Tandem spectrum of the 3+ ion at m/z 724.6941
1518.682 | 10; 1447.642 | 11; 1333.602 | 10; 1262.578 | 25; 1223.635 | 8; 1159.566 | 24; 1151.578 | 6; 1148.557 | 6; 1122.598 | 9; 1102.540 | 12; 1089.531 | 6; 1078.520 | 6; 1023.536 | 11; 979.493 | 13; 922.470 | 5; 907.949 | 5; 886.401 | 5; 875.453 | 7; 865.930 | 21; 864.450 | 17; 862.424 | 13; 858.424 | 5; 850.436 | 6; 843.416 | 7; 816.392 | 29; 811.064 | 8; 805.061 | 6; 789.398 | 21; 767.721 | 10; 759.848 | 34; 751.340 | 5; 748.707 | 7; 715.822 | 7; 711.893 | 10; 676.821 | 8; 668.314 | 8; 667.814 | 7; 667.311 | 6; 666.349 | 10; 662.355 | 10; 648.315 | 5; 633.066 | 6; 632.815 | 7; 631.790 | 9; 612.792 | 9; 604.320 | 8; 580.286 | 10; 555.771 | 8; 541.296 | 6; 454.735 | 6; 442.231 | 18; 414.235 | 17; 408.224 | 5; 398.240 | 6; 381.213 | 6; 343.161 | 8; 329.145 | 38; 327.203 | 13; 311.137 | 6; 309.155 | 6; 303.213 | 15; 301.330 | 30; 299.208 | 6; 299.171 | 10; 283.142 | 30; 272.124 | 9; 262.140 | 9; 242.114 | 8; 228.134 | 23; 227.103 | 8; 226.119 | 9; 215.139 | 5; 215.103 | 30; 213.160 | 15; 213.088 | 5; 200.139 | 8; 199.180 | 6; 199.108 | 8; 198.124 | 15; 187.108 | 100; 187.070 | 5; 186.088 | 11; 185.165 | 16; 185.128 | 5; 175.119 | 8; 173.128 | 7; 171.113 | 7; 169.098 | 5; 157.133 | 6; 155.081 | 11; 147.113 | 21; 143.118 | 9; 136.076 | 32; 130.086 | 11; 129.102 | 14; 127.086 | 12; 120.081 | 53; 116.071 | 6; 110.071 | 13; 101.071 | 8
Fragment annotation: 101.071 imm(Q), 127.086 GP-28 internal, 129.102 y1-18, 130.086 y1-17, 143.118 GI-28 internal, 147.113 y1, 155.081 GP internal, 157.133 LA-28 internal, 171.113 GI internal, 185.128 LA internal, 185.165 IV-28 internal, 186.088 AN internal, 187.108 a2, 213.160 IV internal, 215.103 b2, 228.134 GGI internal, 272.124 b3, 299.171 LAN internal, 303.213 y2, 311.137 b4-18, 327.203 VGGI internal, 329.145 b4, 398.240 VLAN internal, 414.235 a5, 442.231 b5, 541.296 b6, 580.286 y10^2, 604.320 y4, 631.790 y11^2, 667.311 y12^2, 667.814 y12^2 M+1, 668.314 y12^2 M+2, 715.822 y13-17^2, 751.340 y14-17^2, 759.848 y14^2, 789.398 y6, 816.392 y15^2, 865.930 y16^2, 922.470 y17^2, 979.493 y19^2, 1102.540 y9, 1159.566 y10, 1262.578 y11, 1333.602 y12, 1447.642 y13, 1518.682 y14
Interpretation: DVGGIVLANACGPCIGQWDRK
Reliability: 0.99
Modified residues: none | Elemental formula: C93H150N28O28S2 | Monoisotopic mass: 2171.0616 Da | Intensity explained: 57% | Bond coverage: 15 of 20 | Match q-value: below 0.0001 | Source protein: Aconitate hydratase, mitochondrial (Aco2, Q99KI0) | Protein's organism: Mus musculus

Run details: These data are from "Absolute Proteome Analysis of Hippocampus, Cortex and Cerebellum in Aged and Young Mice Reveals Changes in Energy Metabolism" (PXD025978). Sample organism: Mus musculus. Experimental condition: strain: C57BL/10J; extract: SDS lysate, MED FASP LysC and trypsin digest. The protein sample was treated with trypsin for digestion. Setup: Q Exactive HF, HCD.